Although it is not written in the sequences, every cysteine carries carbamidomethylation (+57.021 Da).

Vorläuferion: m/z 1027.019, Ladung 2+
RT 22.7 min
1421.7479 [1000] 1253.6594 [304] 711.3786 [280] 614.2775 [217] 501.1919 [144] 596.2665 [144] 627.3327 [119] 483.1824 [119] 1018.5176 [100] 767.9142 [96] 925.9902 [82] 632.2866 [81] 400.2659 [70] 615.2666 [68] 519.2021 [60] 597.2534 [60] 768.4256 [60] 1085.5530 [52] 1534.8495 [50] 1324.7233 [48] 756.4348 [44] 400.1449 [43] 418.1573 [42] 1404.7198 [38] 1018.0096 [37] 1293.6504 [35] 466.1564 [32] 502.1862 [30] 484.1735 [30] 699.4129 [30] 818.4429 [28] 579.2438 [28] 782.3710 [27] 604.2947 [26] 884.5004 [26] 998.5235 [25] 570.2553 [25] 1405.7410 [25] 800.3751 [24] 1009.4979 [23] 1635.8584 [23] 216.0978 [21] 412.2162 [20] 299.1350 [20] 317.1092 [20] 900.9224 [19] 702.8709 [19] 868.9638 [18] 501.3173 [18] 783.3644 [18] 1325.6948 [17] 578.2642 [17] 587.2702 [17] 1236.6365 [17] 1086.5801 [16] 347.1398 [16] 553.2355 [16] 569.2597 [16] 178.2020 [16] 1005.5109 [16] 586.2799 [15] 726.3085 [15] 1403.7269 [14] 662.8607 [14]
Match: SDNTTLPAPASNQGPTTPRK
Assignment confidence: 99%
Lower-ranked matches: n/a
Modified residues: none | Calculated mass: 2052.0236 Da | Cleavages seen: 14 of 19
Peak identities:
* 216.0978 = internal NT
* 317.1092 = b3
* 400.1449 = b4-H2O
* 400.2659 = y3
* 418.1573 = b4
* 501.1919 = b5-H2O
* 501.3173 = y4
* 502.1862 = b5-NH3
* 519.2021 = b5
* 604.2947 = a6
* 614.2775 = b6-H2O
* 615.2666 = b6-NH3
* 627.3327 = y12^2
* 632.2866 = b6
* 662.8607 = y13^2
* 699.4129 = y6
* 702.8709 = y14-NH3^2
* 711.3786 = y14^2
* 756.4348 = y7
* 767.9142 = y15^2
* 782.3710 = b8-H2O
* 783.3644 = b8-NH3
* 800.3751 = b8
* 818.4429 = y16^2
* 868.9638 = y17^2
* 884.5004 = y8
* 925.9902 = y18^2
* 998.5235 = y9
* 1018.0096 = prec-H2O^2
* 1018.5176 = prec-NH3^2
* 1085.5530 = y10
* 1236.6365 = y12-NH3
* 1253.6594 = y12
* 1403.7269 = y14-H2O
* 1404.7198 = y14-NH3
* 1421.7479 = y14
* 1534.8495 = y15
* 1635.8584 = y16

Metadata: The sample: run type: standard. The fragments were produced by HCD. The peptides are synthetic standards.